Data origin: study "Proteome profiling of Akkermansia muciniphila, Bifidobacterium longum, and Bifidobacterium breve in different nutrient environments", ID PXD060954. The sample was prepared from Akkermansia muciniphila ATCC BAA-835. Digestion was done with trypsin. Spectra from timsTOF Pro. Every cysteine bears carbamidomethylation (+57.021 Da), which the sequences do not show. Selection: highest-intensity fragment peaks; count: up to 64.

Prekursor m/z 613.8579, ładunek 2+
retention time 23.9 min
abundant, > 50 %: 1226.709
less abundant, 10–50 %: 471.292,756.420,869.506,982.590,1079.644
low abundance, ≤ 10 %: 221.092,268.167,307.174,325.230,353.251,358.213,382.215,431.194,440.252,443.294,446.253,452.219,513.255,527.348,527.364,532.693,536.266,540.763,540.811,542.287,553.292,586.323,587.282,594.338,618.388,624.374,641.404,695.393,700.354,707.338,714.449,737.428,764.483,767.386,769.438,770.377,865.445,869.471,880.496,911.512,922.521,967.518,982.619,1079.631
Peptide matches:
1. FPLLDNPLGLK: very high, 99%
Chemical formula: C59H95N13O15; Precursor error: -4.7 ppm; Share of listed intensity explained: 78%; Cleavages seen: 7 of 10; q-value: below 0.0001; Measured neutral mass: 1225.701 Da; Order not shown by the fragments: P7-G9, L10-K11
Peak assignments: 268.167 (internal PLG) | 358.213 (b3) | 471.292 (b4) | 527.348 (y5) | 586.323 (b5) | 624.374 (y6-NH3) | 641.404 (y6) | 700.354 (b6) | 756.420 (y7) | 869.506 (y8) | 967.518 (b9) | 982.590 (y9) | 1079.644 (y10) | 1226.709 (prec)